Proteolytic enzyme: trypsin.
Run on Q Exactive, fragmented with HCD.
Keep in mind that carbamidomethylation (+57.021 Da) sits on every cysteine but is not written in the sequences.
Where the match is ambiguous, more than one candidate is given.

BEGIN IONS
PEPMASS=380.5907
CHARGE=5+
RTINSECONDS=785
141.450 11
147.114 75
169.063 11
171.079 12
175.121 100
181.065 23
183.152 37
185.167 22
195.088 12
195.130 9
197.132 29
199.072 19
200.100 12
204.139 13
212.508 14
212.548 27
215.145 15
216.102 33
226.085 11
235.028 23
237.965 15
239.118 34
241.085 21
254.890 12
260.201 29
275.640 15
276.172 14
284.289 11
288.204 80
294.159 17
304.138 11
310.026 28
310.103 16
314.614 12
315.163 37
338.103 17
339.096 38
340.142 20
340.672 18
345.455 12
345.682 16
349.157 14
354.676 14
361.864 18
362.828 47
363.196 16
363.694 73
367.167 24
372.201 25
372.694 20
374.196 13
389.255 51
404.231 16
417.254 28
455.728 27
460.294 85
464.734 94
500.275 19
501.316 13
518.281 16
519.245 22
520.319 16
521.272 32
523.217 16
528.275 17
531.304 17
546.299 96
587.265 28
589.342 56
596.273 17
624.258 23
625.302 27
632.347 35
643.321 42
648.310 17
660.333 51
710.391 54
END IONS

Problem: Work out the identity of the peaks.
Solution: 175.121: y1 +R, 288.204: y2 +L, 389.255: y3 +T, 195.130: y3^2, 460.294: y4 +A, 589.342: y5 +E, 363.694: y6^2 +H, 464.734: y8^2 +SD, 521.272: y9^2 +I, 239.118: b2 +TH, 624.258: b5 +M(ox)TH, 587.265: b10^2, 455.728: y8-H2O^2, 523.217: internal HM(ox)TH

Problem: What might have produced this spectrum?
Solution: {"THM(ox)THHPISDHEATLR": 0.98}

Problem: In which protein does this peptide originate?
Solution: HLA class I histocompatibility antigen, A alpha chain (HLA-A, P04439), residues 211 to 226 (other genes whose proteins hold it: 1).

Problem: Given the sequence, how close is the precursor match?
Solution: Error in ppm: +16.7 (calculated m/z 380.5843).